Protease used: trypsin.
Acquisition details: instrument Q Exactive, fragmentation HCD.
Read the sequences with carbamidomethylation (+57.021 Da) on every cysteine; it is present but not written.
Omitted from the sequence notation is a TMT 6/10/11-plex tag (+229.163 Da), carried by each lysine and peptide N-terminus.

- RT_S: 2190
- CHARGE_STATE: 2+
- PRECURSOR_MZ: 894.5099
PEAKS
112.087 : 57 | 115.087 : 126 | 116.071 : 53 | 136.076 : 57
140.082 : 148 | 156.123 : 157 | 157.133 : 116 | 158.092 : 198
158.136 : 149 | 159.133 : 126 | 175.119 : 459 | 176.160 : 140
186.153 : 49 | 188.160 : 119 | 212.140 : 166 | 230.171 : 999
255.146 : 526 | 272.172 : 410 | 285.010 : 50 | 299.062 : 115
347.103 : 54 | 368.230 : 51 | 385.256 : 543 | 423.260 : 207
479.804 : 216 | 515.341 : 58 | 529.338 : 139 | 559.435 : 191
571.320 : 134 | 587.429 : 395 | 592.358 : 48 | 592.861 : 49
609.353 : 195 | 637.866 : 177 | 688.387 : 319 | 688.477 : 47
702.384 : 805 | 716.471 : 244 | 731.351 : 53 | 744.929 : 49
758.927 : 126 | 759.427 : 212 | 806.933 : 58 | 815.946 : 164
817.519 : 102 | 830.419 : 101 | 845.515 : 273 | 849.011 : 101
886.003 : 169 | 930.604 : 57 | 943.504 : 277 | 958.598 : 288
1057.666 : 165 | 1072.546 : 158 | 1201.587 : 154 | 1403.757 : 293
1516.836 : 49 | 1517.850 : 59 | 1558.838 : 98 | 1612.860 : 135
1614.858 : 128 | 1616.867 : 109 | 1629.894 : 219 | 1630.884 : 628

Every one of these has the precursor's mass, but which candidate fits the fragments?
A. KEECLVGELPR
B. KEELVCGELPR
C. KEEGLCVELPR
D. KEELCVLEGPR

B; KEELVCGELPR.

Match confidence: 0.99
Explained peaks:
y1 +R 175.119
y2 +P 272.172
y3 +L 385.256
y5 +GE 571.320
y6 +C 731.351
y7 +V 830.419
y8 +L 943.504
y9 +E 1072.546
y10 +E 1201.587
b1 +K 587.429
b2 +E 716.471
b3 +E 845.515
b4 +L 958.598
b5 +V 1057.666
b5²⁺ 529.338
b6²⁺ +C 609.353
b7²⁺ +G 637.866
b8 +E 1403.757
b8²⁺ 702.384
b9 +L 1516.836
b9²⁺ 758.927
y1-NH3 158.092
y2-NH3 255.146
y3-NH3 368.230
a1 559.435
a2 688.477
a3 817.519
a4 930.604
p-NH3²⁺ 886.003
int. CGE 347.103
immonium R-NH3 112.087
cleaved tag 230.171
b9²⁺ iso1 759.427
b9 iso1 1517.850